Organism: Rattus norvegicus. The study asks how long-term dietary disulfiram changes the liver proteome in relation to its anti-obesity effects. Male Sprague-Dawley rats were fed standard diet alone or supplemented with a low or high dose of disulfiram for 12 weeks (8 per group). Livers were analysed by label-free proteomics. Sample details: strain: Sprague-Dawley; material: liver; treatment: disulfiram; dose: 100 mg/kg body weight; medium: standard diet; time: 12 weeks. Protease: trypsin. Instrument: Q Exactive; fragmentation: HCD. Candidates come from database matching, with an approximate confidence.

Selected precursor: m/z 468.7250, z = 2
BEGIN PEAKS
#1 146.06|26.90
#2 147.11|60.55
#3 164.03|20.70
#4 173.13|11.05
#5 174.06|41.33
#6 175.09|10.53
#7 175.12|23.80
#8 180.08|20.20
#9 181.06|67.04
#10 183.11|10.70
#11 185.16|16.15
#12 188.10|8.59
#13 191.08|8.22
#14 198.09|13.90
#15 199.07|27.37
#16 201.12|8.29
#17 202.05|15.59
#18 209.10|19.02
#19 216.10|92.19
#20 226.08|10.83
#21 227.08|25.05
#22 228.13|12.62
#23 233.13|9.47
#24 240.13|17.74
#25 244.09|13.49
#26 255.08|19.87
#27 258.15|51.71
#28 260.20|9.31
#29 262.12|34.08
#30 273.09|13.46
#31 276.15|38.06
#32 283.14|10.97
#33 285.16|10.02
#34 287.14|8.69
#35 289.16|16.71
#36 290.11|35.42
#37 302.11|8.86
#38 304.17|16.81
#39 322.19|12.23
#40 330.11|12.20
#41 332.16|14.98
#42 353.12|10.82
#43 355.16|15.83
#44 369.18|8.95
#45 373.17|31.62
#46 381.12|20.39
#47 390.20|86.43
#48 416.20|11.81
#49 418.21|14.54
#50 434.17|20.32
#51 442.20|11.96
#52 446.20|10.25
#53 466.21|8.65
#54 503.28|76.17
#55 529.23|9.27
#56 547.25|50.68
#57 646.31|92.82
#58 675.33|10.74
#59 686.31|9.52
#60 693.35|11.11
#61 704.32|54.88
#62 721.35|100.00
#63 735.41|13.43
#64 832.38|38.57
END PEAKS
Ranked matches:
1. SQW(+31.99)LNEK 0.90
Chemical formula: C40H61N11O15 | Explained intensity: 52% | Bond coverage: 5 of 6 | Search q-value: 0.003 | Residues the ladder does not order: S1-Q2
Peak labels: y1 at 147.11, a2 at 188.10, b2-H2O at 198.09, b2-NH3 at 199.07, b2 at 216.10, int. NE-H2O at 226.08, int. LN at 228.13, int. NE at 244.09, y2-H2O at 258.15, y2 at 276.15, int. W(+31.99)L-CO at 304.17, int. W(+31.99)L at 332.16, y3-NH3 at 373.17, y3 at 390.20, y6-H2O^2 at 416.20, b3 at 434.17, int. W(+31.99)LN at 446.20, y4 at 503.28, b4-H2O at 529.23, b4 at 547.25, y5-NH3 at 704.32, y5 at 721.35, y6-NH3 at 832.38